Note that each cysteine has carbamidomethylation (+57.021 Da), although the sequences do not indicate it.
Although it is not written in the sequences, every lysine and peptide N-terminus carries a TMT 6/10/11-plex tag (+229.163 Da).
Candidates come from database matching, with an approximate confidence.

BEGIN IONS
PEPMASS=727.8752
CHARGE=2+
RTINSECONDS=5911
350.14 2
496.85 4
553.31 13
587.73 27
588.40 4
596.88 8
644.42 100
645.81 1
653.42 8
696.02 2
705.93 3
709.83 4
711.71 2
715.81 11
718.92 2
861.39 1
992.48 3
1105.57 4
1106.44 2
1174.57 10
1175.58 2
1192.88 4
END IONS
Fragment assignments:
350.14: y3 +SIM
861.39: b6
992.48: b7 +M
1105.57: b8 +L
1174.57: b9-H2O
718.92: precursor-H2O 2+
1106.44: b8 isotope
Best hit: VTTSQDMLSIM
Probability: 90%
Modifications: only the fixed ones; Elemental formula: C58[13C]4H108N13[15N]O21S2; Intensity explained: 11%; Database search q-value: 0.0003; Protein match: Plasma protease C1 inhibitor (SERPING1, P05155); Species: Homo sapiens; Termini: one end was not made by the enzyme; Residues the ladder does not order: V1-D6, S9-M11

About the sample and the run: The sample derives from Homo sapiens. The digest was prepared with trypsin. Acquisition details: instrument Orbitrap Fusion Lumos, fragmentation CID. Fragment masses are of low resolution, good to about 0.5 m/z.